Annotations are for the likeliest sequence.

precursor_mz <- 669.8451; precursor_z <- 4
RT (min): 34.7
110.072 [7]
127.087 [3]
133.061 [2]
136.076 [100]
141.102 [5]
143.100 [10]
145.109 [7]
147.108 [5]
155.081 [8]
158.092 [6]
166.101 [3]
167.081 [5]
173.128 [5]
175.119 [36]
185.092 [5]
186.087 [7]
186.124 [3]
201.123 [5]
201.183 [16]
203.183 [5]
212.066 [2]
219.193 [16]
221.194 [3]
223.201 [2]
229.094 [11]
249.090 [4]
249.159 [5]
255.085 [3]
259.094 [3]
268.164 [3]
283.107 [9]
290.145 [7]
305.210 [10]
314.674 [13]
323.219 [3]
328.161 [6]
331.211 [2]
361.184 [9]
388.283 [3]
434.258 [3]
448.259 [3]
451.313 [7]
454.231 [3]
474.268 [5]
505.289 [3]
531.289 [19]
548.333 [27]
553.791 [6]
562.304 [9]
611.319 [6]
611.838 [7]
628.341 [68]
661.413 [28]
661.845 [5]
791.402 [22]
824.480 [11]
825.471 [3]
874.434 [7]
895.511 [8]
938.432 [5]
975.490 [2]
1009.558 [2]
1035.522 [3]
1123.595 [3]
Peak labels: y1 = 175.119; y2 = 290.145; y3 = 361.184; y4 = 474.268; y5 = 531.289; y6 = 628.341; y6++ = 314.674; y7 = 791.402; y8 = 938.432; b2 = 548.333; b3 = 661.413; b3++ = 331.211; b4 = 824.480; b5 = 895.511; b5++ = 448.259; b6 = 1009.558; b6++ = 505.289; b7 = 1123.595; b7++ = 562.304; b8++ = 611.838; y1-NH3 = 158.092; y6-NH3 = 611.319; y8-CH4SO = 874.434; y9-CH4SO = 975.490; b7-NH3++ = 553.791; internal PG-CO = 127.087; internal PG = 155.081; internal LS-CO = 173.128; internal AN = 186.087; internal LS = 201.123; internal NN = 229.094; internal TM[Oxidation] = 249.090; internal PGI = 268.164; internal NNV = 328.161; internal PGIAD = 454.231; imm. Y = 136.076; intact tag = 305.210
Likeliest peptide: K[iTRAQ8plex]DLYANNVLSGGTTM[Oxidation]YPGIADR
How sure: more likely than not, 75%
Next best: [iTRAQ8plex]-KDLYANNVLSGGTTM[Oxidation]YPGIADR, less likely, 20%

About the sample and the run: Proteolysis: trypsin. Spectra were acquired on Q Exactive.